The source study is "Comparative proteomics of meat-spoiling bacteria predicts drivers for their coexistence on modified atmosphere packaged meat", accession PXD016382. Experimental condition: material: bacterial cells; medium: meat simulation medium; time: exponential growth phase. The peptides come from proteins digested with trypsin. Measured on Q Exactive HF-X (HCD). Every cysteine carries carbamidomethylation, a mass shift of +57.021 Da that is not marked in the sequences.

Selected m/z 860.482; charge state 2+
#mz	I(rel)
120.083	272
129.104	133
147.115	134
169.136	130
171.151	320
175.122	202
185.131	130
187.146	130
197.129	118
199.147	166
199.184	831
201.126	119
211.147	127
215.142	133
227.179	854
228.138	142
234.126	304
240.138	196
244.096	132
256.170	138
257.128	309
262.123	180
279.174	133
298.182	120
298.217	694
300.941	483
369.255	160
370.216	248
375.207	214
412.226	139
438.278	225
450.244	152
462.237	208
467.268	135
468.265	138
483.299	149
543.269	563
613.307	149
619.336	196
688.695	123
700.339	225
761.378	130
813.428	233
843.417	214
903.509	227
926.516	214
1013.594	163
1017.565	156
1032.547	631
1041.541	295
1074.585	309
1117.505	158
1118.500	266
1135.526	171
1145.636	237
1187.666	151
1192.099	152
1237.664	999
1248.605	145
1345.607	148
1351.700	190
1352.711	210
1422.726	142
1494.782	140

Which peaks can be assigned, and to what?
y1-H2O (129.104), y1 (147.115), a2 (199.184), b2 (227.179), internal IAA (256.170), internal AAN (257.128), b3 (298.217), b4 (369.255), internal IAAN (370.216), y4 (450.244), b5 (483.299), y5 (613.307), y11++ (619.336), y6 (700.339), y7 (813.428), y8 (926.516), y9 (1041.541), y11 (1237.664), y12 (1351.700), y12 iso1 (1352.711)

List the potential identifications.
LIAANPVDILSYATMK (secure, 99%)

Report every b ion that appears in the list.
b2, b3, b4 and b5.

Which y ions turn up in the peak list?
y1, y4, y5, y6, y7, y8, y9, y11 and y12.